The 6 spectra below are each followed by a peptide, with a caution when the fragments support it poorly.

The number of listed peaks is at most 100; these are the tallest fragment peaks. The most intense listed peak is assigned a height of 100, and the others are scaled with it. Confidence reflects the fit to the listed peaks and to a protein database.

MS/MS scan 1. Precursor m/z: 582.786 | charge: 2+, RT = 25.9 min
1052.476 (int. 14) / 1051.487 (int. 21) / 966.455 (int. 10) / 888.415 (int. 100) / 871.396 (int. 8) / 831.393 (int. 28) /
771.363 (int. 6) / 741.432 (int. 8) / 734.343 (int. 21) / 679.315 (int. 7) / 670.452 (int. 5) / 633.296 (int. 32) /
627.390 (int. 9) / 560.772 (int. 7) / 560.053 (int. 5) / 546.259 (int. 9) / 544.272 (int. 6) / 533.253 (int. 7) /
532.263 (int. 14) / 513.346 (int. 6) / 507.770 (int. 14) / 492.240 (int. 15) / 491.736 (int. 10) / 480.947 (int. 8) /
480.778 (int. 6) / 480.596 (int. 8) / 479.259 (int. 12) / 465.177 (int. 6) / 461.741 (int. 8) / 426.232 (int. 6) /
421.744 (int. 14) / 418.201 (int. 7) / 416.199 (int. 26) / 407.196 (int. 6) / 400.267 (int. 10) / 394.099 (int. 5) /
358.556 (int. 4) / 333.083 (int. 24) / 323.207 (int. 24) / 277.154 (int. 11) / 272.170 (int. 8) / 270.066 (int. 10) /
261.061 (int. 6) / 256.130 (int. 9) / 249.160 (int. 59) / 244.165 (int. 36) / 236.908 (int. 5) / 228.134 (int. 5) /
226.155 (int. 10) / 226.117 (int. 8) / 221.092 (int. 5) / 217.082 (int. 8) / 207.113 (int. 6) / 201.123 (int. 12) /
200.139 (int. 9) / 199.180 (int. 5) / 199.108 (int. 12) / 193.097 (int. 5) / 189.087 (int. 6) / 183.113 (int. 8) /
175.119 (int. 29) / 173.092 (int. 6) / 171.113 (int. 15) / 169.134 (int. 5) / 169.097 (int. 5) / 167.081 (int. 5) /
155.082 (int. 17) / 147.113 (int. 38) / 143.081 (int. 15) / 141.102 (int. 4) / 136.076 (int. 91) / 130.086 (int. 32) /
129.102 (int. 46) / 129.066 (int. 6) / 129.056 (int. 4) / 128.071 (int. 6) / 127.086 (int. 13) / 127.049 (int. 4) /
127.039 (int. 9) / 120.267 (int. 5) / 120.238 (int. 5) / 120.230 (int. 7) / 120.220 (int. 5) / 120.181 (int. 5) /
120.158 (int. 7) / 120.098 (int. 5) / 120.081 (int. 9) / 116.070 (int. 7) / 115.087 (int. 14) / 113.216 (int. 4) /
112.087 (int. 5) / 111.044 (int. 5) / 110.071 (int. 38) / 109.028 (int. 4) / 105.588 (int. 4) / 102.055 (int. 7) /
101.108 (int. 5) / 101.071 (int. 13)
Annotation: none
Sequences that fit: unknown

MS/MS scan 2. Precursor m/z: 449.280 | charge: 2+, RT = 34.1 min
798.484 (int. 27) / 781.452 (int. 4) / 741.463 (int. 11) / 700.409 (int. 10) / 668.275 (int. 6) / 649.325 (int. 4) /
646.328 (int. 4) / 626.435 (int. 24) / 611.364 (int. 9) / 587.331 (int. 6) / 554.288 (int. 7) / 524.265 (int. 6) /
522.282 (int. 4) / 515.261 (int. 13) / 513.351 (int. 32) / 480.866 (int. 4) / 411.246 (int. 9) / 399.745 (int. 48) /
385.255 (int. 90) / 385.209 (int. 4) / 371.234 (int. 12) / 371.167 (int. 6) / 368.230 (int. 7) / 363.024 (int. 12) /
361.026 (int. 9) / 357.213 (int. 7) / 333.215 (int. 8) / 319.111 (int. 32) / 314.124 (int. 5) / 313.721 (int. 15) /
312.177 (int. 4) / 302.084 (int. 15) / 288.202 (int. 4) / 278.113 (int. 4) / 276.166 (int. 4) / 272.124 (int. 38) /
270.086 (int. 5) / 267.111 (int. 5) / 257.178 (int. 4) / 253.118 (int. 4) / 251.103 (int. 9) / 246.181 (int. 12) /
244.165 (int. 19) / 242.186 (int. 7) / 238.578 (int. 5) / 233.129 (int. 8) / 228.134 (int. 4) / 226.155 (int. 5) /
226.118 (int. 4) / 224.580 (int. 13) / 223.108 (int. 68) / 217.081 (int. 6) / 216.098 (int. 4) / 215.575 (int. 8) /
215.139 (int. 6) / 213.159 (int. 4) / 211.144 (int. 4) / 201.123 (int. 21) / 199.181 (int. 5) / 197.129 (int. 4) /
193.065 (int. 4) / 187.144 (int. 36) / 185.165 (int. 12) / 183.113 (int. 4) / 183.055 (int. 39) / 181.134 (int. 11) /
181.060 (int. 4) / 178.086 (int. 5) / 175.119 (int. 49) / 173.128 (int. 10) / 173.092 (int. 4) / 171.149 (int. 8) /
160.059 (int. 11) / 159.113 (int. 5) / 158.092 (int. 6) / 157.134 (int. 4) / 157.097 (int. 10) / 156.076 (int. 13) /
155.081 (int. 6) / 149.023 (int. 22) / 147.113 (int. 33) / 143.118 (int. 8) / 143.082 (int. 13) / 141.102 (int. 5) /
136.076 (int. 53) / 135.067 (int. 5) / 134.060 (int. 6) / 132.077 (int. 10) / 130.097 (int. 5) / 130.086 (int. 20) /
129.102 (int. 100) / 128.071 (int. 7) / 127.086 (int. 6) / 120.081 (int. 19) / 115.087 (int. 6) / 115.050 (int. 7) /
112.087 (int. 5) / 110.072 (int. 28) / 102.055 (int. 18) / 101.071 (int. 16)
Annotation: none
Sequences that fit: no reliable match

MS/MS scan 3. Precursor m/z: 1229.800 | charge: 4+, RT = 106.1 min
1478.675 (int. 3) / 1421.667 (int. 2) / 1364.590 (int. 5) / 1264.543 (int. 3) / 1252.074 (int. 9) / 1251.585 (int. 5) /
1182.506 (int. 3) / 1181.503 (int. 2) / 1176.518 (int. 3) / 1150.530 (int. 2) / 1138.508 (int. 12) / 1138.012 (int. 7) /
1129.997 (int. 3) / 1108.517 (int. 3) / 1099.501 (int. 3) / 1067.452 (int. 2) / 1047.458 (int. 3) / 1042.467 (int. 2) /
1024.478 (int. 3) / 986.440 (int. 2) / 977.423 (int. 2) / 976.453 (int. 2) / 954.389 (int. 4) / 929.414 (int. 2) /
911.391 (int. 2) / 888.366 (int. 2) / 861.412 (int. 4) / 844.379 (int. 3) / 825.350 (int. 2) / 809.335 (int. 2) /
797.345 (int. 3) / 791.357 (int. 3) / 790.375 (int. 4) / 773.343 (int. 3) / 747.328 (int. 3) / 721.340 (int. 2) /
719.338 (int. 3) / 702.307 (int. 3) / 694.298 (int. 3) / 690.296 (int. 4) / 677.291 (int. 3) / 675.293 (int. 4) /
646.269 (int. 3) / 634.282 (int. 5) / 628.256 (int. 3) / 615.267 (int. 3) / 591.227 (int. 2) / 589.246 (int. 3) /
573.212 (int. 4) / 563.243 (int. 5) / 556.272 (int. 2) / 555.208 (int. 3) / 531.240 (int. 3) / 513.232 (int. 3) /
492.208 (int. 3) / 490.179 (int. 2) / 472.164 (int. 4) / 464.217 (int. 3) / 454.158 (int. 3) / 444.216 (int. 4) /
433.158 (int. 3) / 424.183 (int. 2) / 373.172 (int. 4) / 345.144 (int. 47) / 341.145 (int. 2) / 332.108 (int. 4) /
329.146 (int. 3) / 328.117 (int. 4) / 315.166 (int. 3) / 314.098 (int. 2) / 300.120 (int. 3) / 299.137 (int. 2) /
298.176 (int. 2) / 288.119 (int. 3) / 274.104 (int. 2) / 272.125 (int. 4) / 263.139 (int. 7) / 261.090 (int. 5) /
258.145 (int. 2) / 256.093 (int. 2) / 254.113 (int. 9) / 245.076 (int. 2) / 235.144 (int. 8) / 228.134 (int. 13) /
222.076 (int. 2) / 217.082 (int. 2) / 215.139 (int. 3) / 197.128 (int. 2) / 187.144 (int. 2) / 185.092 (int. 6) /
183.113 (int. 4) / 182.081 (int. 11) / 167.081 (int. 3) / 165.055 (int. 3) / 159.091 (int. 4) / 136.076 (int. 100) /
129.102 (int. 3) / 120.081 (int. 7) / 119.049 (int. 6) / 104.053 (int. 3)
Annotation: none
Sequences that fit: no confident match

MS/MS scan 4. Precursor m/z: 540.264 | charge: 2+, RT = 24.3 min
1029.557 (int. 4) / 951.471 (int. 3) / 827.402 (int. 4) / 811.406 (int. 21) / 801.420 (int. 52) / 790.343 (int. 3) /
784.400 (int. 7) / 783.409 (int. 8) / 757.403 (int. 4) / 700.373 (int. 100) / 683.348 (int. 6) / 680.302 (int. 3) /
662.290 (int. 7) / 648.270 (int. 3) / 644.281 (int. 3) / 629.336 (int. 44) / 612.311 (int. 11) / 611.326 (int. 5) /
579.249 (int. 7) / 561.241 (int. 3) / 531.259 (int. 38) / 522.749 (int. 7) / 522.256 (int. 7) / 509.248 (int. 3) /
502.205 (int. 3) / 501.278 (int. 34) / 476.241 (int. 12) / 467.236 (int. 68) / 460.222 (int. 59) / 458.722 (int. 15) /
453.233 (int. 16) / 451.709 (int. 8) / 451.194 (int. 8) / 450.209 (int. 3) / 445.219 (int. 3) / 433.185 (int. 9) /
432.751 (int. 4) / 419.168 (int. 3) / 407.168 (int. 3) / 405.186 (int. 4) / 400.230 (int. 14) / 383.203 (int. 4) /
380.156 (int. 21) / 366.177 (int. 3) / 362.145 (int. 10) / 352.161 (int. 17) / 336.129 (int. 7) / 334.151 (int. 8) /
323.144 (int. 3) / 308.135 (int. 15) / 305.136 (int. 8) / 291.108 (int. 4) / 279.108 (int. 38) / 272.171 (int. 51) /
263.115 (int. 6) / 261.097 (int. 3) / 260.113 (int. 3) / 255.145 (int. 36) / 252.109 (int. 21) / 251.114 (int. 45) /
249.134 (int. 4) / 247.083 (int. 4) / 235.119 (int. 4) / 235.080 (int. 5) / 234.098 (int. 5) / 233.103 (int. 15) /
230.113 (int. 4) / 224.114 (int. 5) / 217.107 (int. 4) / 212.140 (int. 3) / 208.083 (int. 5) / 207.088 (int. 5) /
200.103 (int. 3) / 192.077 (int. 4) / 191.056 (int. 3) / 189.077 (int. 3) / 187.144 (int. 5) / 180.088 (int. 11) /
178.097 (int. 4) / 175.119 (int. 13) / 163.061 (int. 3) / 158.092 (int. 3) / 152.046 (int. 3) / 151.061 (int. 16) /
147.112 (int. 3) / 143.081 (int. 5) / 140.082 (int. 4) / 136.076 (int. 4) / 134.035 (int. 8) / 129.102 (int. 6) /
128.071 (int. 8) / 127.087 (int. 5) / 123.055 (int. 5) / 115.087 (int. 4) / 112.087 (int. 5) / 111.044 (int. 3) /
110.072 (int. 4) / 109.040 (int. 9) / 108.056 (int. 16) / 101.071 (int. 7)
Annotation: none
Sequences that fit: no reliable match

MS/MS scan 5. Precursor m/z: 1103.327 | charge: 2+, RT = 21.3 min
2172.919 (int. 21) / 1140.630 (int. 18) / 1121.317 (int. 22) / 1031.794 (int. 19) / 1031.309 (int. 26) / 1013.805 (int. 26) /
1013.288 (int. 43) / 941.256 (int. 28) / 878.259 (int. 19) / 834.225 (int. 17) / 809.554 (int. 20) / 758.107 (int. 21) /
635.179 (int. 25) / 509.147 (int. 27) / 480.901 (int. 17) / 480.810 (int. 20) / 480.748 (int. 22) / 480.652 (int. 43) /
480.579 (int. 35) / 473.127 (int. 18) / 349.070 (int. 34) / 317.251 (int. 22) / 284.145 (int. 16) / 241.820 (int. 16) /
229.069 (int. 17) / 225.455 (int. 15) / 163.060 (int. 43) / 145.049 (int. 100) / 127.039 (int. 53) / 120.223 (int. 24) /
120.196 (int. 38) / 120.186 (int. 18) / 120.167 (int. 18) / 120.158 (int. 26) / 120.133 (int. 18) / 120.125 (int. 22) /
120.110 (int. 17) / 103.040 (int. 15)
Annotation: none
Sequences that fit: none found

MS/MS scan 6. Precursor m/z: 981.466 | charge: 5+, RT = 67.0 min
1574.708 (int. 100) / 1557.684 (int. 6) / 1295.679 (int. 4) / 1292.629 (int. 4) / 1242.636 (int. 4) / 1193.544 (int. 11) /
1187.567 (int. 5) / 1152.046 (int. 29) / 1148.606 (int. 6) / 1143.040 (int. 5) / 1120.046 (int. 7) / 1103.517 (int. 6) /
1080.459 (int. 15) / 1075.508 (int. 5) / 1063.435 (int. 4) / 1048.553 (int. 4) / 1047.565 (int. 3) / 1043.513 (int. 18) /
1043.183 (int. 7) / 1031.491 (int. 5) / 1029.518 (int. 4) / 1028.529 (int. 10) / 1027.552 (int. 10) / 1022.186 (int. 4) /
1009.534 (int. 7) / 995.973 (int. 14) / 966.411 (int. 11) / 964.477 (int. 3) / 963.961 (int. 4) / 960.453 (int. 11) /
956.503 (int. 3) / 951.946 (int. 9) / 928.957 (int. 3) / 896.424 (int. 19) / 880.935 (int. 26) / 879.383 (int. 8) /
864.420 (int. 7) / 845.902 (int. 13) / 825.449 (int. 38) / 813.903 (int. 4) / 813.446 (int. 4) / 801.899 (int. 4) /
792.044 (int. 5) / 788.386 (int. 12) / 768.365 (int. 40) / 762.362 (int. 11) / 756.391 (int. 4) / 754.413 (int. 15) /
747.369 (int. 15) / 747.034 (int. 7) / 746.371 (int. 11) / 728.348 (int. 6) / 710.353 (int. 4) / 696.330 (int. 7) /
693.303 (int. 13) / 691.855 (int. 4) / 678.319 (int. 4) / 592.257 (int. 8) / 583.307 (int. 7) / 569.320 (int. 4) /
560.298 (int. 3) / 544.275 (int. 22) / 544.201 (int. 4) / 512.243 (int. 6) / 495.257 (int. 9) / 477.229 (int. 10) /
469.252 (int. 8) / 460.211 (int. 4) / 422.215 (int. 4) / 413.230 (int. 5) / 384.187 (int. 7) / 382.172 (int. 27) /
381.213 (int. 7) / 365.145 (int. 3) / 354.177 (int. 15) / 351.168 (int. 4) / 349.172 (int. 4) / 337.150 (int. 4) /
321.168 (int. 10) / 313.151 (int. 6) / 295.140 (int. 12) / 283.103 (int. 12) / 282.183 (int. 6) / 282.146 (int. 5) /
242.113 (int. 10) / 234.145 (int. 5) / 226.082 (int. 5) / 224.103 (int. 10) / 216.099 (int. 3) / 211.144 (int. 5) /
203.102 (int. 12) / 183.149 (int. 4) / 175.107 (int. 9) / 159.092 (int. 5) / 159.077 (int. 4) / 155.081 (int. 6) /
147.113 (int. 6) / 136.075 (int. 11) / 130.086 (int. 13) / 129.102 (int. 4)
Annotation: none
Sequences that fit: no confident match

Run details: The specimen is from Drosophila melanogaster. Digestion was done with trypsin. Instrument: Q Exactive (fragmentation by HCD).